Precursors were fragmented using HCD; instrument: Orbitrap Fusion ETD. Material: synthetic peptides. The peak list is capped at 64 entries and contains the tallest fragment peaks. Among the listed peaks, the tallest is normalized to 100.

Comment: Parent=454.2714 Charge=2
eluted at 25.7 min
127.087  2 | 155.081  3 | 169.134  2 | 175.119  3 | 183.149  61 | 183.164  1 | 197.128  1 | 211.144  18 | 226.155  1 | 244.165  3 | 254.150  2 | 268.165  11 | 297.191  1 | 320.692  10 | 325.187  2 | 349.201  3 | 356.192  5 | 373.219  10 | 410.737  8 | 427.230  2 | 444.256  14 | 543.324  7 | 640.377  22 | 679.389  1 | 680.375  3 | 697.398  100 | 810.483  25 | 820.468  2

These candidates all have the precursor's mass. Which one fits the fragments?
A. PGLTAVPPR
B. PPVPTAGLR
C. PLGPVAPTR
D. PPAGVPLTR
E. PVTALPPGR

Option C: PLGPVAPTR.

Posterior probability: 99%
Peak labels: 175.119 [y1 +R], 373.219 [y3 +PT], 444.256 [y4 +A], 543.324 [y5 +V], 640.377 [y6 +P], 320.692 [y6 2+], 697.398 [y7 +G], 349.201 [y7 2+], 810.483 [y8 +L], 211.144 [b2 +PL], 268.165 [b3 +G], 356.192 [y3-NH3], 427.230 [y4-NH3], 679.389 [y7-H2O], 680.375 [y7-NH3], 183.149 [a2], 127.087 [GP-CO internal], 155.081 [GP internal], 169.134 [PV-CO internal], 197.128 [PV internal], 254.150 [GPV internal], 325.187 [GPVA internal]